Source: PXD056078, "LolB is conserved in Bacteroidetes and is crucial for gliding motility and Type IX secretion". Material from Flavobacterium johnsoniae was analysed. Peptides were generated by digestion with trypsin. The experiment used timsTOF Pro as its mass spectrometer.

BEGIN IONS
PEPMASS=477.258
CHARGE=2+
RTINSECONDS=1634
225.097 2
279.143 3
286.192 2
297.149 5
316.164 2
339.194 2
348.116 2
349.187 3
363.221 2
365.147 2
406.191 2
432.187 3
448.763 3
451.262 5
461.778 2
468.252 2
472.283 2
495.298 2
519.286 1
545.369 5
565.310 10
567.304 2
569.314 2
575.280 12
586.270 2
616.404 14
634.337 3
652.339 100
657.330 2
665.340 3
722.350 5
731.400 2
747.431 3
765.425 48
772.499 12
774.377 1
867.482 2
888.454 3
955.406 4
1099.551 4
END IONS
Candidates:
  STISNYLR	0.99
Modified residues: none; Chemical formula: C41H68N12O14; Calculated mass: 952.4978 Da; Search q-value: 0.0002; Protein: Chromosome partitioning protein, ParB family (SAMN05444388_103186, A0A1M7DPR8); Taxon: Flavobacterium johnsoniae; Neutral mass: 952.501 Da; Residues the ladder does not order: S1-T2, Y6-R8
Labelled peaks: 451.262 y3, 565.310 y4, 652.339 y5, 765.425 y6, 634.337 y5-H2O, 468.252 precursor-H2O++, 365.147 internal-SNY